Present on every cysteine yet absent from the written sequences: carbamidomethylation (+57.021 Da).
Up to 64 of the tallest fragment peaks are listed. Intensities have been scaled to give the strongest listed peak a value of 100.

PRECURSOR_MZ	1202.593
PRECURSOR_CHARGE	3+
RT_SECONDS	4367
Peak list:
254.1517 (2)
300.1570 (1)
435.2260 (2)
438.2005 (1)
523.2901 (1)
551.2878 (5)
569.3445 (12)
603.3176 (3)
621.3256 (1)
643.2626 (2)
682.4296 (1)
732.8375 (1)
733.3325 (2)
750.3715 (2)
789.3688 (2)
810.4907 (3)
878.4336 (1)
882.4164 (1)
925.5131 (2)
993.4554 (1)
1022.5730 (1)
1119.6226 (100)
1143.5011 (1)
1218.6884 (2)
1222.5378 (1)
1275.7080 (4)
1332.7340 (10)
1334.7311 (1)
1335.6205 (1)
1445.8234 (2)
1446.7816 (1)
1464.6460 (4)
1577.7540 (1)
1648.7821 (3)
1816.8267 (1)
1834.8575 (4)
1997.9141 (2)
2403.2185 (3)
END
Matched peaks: 569.34 y5; 682.43 y6 +L; 810.49 y7 +Q; 925.51 y8 +D; 1022.57 y9 +P; 1119.62 y10 +P; 1218.69 y11 +V; 1275.71 y12 +G; 1332.73 y13 +G; 1445.82 y14 +L; 435.23 b4; 621.33 b6 +SV; 750.37 b7 +E; 878.43 b8 +Q; 993.46 b9 +D; 1222.54 b11 +ND; 1335.62 b12 +L; 1464.65 b13 +E; 1577.75 b14 +L; 1648.78 b15 +A; 1834.86 b17 +DA; 1997.91 b18 +Y; 254.15 b3-18; 603.32 b6-18; 1816.83 b17-18; 300.16 LAD internal; 438.20 PPDQ internal; 551.29 PPDQL internal
Best candidate: ATVYSVEQDNDLELADAYYLGGVPPDQLPPSLR, 99%
Formula: C161H245N39O55
Intensity explained: 92%
Bond coverage: 22 of 32
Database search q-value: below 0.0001
From protein: Laminin subunit alpha-5 (LAMA5, O15230)
Residues: 3046-3078
Protein's organism: Homo sapiens
Observed mass: 3604.757 Da
Residues the ladder does not order: A1-Y4, S5-V6, N10-D11, D16-A17, P29-R33

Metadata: Sampled organism(s): Homo sapiens. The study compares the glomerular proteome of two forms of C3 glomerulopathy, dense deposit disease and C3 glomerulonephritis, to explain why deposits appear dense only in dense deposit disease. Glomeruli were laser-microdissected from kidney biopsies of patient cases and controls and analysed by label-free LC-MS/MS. The sample: material: laser-microdissected glomeruli (FFPE kidney biopsy); clinical group: C3 glomerulonephritis. Protease for the digest: trypsin.